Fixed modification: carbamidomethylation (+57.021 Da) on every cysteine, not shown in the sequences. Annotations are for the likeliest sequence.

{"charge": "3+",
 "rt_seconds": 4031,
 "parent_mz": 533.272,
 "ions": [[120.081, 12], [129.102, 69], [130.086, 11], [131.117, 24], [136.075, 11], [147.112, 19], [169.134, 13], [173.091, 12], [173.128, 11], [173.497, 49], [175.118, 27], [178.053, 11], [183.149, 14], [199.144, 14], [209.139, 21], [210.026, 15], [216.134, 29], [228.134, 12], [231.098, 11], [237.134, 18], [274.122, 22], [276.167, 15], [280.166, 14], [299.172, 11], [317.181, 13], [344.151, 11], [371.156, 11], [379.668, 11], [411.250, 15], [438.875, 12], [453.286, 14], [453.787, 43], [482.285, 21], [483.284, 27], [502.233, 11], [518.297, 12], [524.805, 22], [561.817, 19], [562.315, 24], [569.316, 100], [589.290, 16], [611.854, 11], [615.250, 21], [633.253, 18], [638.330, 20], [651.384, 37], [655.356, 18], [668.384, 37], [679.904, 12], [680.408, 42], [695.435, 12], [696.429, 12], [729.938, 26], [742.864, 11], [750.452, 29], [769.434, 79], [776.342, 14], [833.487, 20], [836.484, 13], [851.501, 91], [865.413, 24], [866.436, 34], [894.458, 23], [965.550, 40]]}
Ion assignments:
y1	175.12
b2	274.12
y3	411.25
y4	482.29
y9^2+	483.28
y10-H2O^2+	524.81
y5	569.32
b5-H2O	615.25
b5	633.25
y6	668.38
y13^2+	742.86
y7	769.43
y9	965.55
Best candidate: LCEETPVTVSAVHR - near certain, 99%
Formula: C67H112N20O23S | Monoisotopic mass: 1596.7930 Da | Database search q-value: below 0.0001 | Source protein: GEM-interacting protein (Gmip, Q6PGG2) | Species: Mus musculus | Measured neutral mass: 1596.794 Da | Residues the ladder does not order: E3-T5, P6-V7, V12-H13

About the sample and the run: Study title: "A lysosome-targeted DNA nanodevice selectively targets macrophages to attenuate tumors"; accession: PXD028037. Species of origin: Mus musculus. Digested with trypsin. The instrument in this experiment was Orbitrap Fusion Lumos; ions were fragmented by HCD.